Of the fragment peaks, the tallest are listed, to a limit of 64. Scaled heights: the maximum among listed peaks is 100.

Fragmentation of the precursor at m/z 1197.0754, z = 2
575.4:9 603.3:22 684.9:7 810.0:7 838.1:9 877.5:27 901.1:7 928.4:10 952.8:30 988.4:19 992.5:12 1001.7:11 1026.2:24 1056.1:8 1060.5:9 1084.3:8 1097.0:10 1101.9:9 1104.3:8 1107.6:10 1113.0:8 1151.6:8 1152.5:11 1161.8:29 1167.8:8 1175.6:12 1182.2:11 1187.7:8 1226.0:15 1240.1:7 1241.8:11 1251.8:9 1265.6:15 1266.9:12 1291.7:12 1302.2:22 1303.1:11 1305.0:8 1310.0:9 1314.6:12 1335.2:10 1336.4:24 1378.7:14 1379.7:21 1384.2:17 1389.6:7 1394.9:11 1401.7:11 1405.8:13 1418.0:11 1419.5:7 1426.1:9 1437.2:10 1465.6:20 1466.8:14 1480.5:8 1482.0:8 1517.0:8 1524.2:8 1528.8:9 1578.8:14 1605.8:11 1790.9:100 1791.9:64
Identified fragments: {"y8": 877.5, "y9 +D": 992.5, "y10 +C[Carbamidomethyl]": 1152.5, "y11 +L": 1265.6, "y12 +I": 1378.7, "y13 +S": 1465.6, "y14 +I": 1578.8, "y16 +PD": 1790.9, "y18++ +FI": 1026.2, "b5": 603.3, "b8 +PDI": 928.4, "b11 +SIL": 1241.8, "b12 +C[Carbamidomethyl]": 1401.7, "a5": 575.4, "y13 M+1": 1466.8, "y16 M+1": 1791.9}
Potential peptides:
1. NDIFIPDISILC[Carbamidomethyl]DPDQFSGAR | secure
Precursor mass error: -0.3 ppm
Explained intensity: 41%
Order not fixed by the main ion series: N1-I3, F4-I5, P6-D7, P14-R21

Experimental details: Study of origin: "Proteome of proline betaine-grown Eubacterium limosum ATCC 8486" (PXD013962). Biological source: Eubacterium limosum. The sample: strain: ATCC 8486; material: cells; medium: defined medium with 50 mM proline betaine; treatment: growth substrate proline betaine. The protein sample was treated with trypsin for digestion. Note that the instrument was Orbitrap Fusion. Fragments were measured at unit resolution, so match them within 0.5 m/z.